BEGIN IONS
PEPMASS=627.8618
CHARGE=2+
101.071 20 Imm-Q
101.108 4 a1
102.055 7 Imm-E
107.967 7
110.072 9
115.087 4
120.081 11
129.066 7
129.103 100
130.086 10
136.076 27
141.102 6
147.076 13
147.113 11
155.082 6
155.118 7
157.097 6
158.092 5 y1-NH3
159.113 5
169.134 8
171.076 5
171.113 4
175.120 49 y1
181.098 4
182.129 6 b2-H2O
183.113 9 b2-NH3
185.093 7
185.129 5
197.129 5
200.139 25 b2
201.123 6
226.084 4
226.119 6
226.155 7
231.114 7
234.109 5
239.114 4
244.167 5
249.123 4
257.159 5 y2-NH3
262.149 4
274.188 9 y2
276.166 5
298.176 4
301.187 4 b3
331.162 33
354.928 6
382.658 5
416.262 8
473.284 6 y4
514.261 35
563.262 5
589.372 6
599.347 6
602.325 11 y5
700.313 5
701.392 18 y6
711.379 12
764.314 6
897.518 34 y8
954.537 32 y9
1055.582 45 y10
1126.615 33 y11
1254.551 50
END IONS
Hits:
#1 KATGPVVEQAVR, probability 99%
Bond coverage: 9 of 11; Source protein: Probable ATP-dependent RNA helicase DDX56 (DDX56, Q9NY93); Organism: Homo sapiens; Neutral mass: 1253.709 Da; Order taken from the database: P5-V6, Q9-A10

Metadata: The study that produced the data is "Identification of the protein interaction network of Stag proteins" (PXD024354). Biological source: Homo sapiens. Conditions of this sample: strain: HCT116 RAD21-mAID-mClover OsTIR1; material: chromatin-bound protein immunoprecipitate. The sample was digested using trypsin. The mass spectrometer used for acquisition was Q Exactive. Peaks come from MaxQuant's processed lists, in which most multiply charged fragments are given as 1+.